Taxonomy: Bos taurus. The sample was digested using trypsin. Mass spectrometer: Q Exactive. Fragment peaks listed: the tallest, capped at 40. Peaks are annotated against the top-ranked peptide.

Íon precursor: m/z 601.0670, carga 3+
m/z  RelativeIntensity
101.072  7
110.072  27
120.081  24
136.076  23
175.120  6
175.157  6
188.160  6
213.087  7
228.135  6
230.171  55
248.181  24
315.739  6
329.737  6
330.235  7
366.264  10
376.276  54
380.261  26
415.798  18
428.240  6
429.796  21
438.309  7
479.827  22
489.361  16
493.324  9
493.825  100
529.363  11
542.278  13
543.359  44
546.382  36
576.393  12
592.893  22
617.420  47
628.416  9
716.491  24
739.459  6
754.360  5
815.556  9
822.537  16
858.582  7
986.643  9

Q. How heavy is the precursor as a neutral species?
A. Mass (neutral) 1800.179 Da, computed as (m/z − 1.00728) × 3.

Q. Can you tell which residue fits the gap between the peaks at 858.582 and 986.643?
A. The gap comes to 128.061. The residue that fits is glutamine (Q), residue mass 128.059.

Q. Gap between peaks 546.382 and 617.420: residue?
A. Gap of 71.038 observed, consistent with residue mass 71.037 for alanine (A).

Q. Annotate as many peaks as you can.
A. 493.83 -> b5++ | 230.17 -> intact tag | 376.28 -> y1 | 617.42 -> y4 | 543.36 -> b6++ | 546.38 -> y3 | 380.26 -> b3++ | 716.49 -> y5 | 592.89 -> b7++ | 429.80 -> b4++ | 489.36 -> y2 | 815.56 -> y6 | 986.64 -> b5 | 628.42 -> b8++ | 858.58 -> b4 | 101.07 -> Imm-Q | 329.74 -> b2++ | 228.14 -> internal VQ

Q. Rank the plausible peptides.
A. (tmt)-K(tmt)ATVQVVAGLK(tmt) (confidence 99%)